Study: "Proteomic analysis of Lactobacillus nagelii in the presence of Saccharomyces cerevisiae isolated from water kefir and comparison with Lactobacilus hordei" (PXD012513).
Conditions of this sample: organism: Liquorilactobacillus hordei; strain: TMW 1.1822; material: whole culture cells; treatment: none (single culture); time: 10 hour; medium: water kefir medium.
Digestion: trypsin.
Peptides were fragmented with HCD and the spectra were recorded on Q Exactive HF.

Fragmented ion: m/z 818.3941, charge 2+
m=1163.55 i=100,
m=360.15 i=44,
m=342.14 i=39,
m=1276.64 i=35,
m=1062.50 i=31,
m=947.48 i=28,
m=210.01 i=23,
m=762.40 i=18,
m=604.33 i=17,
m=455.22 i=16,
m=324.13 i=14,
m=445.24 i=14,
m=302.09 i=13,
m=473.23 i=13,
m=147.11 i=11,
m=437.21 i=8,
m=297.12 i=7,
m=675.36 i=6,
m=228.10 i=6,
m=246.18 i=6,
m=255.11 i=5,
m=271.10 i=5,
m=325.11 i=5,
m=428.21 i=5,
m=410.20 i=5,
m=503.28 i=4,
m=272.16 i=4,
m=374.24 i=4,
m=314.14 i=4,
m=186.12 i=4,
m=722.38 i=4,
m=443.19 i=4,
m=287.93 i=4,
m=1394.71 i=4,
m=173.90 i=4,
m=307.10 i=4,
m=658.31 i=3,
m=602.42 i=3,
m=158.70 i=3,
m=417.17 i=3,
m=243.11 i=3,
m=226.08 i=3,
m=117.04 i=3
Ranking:
* GGSSAITDGQSATEQVK - high, 99%
Mass error: -0.7 ppm
Bond coverage: 11 of 16
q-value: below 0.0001
Protein's organism: Liquorilactobacillus hordei
Precursor neutral mass: 1634.774 Da
Fragment ions:
147.11  y1
246.18  y2
271.10  b4-H2O
272.16  int(SAI)
342.14  b5-H2O
360.15  b5
374.24  y3
445.24  a6
455.22  b6-H2O
473.23  b6
503.28  y4
604.33  y5
675.36  y6
762.40  y7
947.48  y9
1062.50  y10
1163.55  y11
1276.64  y12